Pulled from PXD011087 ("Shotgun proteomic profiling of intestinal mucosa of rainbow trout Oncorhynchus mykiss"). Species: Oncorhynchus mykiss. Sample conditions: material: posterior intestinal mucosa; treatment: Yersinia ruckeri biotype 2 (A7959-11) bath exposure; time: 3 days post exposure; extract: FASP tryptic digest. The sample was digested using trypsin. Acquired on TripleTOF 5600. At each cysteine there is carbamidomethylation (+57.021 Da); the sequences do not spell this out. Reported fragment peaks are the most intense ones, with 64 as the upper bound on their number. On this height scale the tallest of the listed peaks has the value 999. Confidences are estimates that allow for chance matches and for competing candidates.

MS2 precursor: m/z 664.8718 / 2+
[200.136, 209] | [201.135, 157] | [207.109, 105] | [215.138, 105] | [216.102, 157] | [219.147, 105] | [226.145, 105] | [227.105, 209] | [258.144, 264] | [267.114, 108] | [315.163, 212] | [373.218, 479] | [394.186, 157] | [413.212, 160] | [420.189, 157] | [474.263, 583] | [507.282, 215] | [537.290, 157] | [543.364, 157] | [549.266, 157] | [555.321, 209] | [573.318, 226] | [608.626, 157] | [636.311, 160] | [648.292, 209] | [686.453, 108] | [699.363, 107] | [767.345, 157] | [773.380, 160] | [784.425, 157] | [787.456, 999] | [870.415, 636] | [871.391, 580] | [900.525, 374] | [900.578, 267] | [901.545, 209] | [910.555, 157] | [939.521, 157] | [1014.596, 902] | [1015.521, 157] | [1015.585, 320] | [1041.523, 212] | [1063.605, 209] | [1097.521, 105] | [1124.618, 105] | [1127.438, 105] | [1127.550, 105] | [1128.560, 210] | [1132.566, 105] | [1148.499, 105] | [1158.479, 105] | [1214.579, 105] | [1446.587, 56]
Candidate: GSAVNLTLVTPEK
Certainty: 99%
Runners-up: none found
Modifications: none
Formula: C58H101N15O20
Error: -4.3 ppm
Backbone bonds with an ion: 6 of 12
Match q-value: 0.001
Stretches of unproven order: G1-A3, T7-L8, T10-K13
Annotated peaks:
m/z 474.263: y_4
m/z 573.318: y_5
m/z 787.456: y_7
m/z 900.525: y_8
m/z 1014.596: y_9
m/z 216.102: b_3
m/z 315.163: b_4
m/z 258.144: y_2-18
m/z 555.321: y_5-18
m/z 939.521: b_10-17